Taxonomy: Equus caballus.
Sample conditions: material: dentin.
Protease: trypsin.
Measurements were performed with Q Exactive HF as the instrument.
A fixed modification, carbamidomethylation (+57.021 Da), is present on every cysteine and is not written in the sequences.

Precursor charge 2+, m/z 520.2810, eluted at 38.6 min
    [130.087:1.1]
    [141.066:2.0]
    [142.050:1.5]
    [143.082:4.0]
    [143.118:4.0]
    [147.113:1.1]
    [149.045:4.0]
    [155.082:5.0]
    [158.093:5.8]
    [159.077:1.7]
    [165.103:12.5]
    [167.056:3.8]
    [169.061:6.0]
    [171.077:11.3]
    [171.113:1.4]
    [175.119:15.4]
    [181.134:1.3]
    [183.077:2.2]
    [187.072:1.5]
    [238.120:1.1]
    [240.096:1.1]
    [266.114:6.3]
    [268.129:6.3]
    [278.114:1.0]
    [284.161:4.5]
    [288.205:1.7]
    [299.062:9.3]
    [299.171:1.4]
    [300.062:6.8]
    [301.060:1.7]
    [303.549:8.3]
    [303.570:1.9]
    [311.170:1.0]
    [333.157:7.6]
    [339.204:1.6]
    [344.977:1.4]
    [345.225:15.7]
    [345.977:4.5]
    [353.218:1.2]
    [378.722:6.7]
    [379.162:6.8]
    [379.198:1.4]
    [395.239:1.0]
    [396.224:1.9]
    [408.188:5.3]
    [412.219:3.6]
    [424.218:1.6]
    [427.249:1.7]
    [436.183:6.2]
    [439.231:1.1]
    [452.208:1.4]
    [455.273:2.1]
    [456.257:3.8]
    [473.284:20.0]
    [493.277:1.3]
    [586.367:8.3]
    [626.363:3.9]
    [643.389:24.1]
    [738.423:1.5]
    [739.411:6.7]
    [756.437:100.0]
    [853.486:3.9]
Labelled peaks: y1 +R (175.119), y2 +L (288.205), y3 +G (345.225), y4 +Q (473.284), y5 +L (586.367), y6 +G (643.389), y7 +P(ox) (756.437), y7++ (378.722), y8 +P (853.486), y8++ (427.249), b2 +EG (187.072), y1-NH3 (158.093), y4-H2O (455.273), y4-NH3 (456.257), y6-NH3 (626.363), y7-NH3 (739.411), b2-H2O (169.061), b3-H2O (266.114), b4-H2O (379.162), b5-H2O (436.183), a2 (159.077), P(ox)G-CO internal (143.082), GL-CO internal (143.118), GP internal (155.082), P(ox)G internal (171.077), GL internal (171.113), GPP(ox) internal (268.129), P(ox)GL internal (284.161), GLQ internal (299.171), P(ox)GLQ internal (412.219)
Ranked matches: {"EGPP(ox)GLQGLR": "90%"}
Mods: oxidation on P4
Formula: C44H74N14O15
Theoretical neutral mass: 1038.5458 Da
Precursor mass error: +1.6 ppm
Share of listed intensity explained: 75%
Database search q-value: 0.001
From protein: Collagen type XXII alpha 1 chain (COL22A1, A0A9L0TPS7)
Location: 709-718
Taxon: Equus caballus
Observed mass: 1038.547 Da